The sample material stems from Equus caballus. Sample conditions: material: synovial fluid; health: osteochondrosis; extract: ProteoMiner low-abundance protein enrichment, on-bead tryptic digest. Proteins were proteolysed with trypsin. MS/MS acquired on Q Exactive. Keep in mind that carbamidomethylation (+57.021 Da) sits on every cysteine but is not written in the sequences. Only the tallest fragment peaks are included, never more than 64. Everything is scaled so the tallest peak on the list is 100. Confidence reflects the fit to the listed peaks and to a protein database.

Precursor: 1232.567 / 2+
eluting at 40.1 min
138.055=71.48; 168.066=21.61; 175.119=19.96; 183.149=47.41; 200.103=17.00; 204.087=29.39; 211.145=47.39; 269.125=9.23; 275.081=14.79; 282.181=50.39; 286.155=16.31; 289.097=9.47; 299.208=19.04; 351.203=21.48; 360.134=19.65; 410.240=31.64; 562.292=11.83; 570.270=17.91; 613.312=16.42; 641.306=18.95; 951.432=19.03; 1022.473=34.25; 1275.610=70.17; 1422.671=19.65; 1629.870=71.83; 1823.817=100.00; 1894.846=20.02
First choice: PLAQCAPGSCFPGVACTQTASGAR 0.90
PTMs: only the fixed ones
Chemical formula: C101H162N32O34S3
Monoisotopic mass: 2463.1093 Da
Bond coverage: 11 of 23
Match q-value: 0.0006
Taxon: Equus caballus
Interpreted peaks:
* 175.119 = y1
* 183.149 = a2
* 200.103 = int. AQ
* 211.145 = b2
* 282.181 = b3
* 286.155 = y3-NH3
* 289.097 = int. QC
* 360.134 = int. AQC
* 410.240 = b4
* 562.292 = y6
* 570.270 = b5
* 613.312 = a6
* 641.306 = b6
* 951.432 = y9
* 1022.473 = y10
* 1275.610 = y13
* 1422.671 = y14
* 1823.817 = y18
* 1894.846 = y19